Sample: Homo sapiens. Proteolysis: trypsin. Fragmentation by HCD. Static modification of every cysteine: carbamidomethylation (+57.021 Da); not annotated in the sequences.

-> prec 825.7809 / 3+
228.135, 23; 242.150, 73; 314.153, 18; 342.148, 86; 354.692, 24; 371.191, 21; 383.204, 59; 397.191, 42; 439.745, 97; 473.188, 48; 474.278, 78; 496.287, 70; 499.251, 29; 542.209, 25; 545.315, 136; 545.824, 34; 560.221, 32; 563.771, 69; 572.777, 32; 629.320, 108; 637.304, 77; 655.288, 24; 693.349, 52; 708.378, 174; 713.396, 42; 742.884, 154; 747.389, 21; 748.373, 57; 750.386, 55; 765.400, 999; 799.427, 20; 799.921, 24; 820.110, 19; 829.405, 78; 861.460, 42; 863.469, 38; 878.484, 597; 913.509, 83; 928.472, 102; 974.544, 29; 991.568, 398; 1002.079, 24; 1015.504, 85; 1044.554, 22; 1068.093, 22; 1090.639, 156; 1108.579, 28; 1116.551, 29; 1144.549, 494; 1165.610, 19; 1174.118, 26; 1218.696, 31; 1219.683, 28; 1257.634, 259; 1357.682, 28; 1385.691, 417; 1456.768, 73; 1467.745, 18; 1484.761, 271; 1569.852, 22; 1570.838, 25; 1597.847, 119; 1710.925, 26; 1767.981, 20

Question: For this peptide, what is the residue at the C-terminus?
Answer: K (lysine).

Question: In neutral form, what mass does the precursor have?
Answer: 2474.321 Da, where the mass equals 3 times (m/z − 1.00728).

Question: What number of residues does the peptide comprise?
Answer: Its length is 22 residues.

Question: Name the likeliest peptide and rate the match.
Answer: {"[-17.0265]-QMVMSLRVSELQVLLGYAGRNK": 0.99}

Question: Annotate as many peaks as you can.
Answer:
m/z 228.135: internal QV
m/z 242.150: internal LQ
m/z 314.153: a3
m/z 342.148: b3
m/z 354.692: y6²⁺
m/z 371.191: internal ELQ
m/z 383.204: y7²⁺
m/z 439.745: y8²⁺
m/z 473.188: b4
m/z 474.278: y4
m/z 496.287: y9²⁺
m/z 499.251: b9-H2O²⁺
m/z 542.209: b5-H2O
m/z 545.315: y5
m/z 545.824: y10²⁺
m/z 560.221: b5
m/z 563.771: b10-H2O²⁺
m/z 572.777: b10²⁺
m/z 629.320: b11²⁺
m/z 655.288: b6-H2O
m/z 693.349: b12²⁺
m/z 708.378: y6
m/z 742.884: b13²⁺
m/z 748.373: y7-NH3
m/z 765.400: y7
m/z 799.427: b14²⁺
m/z 799.921: b14²⁺ iso1
m/z 820.110: precursor-NH3³⁺
m/z 829.405: b7
m/z 861.460: y8-NH3
m/z 878.484: y8
m/z 928.472: b8
m/z 974.544: y9-NH3
m/z 991.568: y9
m/z 1002.079: y18²⁺
m/z 1015.504: b9
m/z 1090.639: y10
m/z 1116.551: a10
m/z 1144.549: b10
m/z 1218.696: y11
m/z 1257.634: b11
m/z 1385.691: b12
m/z 1456.768: a13
m/z 1467.745: b13-NH3
m/z 1484.761: b13
m/z 1569.852: a14
m/z 1597.847: b14
m/z 1710.925: b15

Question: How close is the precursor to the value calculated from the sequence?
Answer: Theory gives m/z 825.7785; the error is then +2.9 ppm.

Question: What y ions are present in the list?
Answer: y4, y5, y6, y7, y8, y9, y10, y11 and y18.

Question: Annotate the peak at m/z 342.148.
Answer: At m/z 342.148: b3, corresponding to the first 3 residues (QMV), charge 1+.